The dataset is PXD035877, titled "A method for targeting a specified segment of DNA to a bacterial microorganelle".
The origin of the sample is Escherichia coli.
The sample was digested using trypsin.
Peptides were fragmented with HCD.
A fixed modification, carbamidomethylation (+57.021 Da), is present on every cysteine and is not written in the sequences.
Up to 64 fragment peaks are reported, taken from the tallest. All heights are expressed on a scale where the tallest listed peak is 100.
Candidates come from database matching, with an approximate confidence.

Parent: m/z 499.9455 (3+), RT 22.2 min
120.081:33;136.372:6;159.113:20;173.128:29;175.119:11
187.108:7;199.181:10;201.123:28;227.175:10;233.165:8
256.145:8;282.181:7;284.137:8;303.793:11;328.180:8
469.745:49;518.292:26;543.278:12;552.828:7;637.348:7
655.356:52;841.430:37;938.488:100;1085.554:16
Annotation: [(120.08, "immonium F"), (159.11, "a2"), (173.13, "int SL-CO"), (175.12, "y1"), (187.11, "b2"), (199.18, "int LL-CO"), (201.12, "int SL"), (227.18, "int LL"), (256.15, "int PW-CO"), (282.18, "b3-H2O"), (284.14, "int PW"), (328.18, "y5²⁺"), (469.75, "y7²⁺"), (518.29, "y4"), (543.28, "y8²⁺"), (637.35, "y5-H2O"), (655.36, "y5"), (841.43, "y6"), (938.49, "y7"), (1085.55, "y8")]
Assignment: VSLLFPWHTLER (near certain)
Share of listed intensity explained: 94%
From protein: Pyridoxine/pyridoxamine 5'-phosphate oxidase (pdxH, Q8X647)
Position in protein: 99-110
Measured neutral mass: 1496.815 Da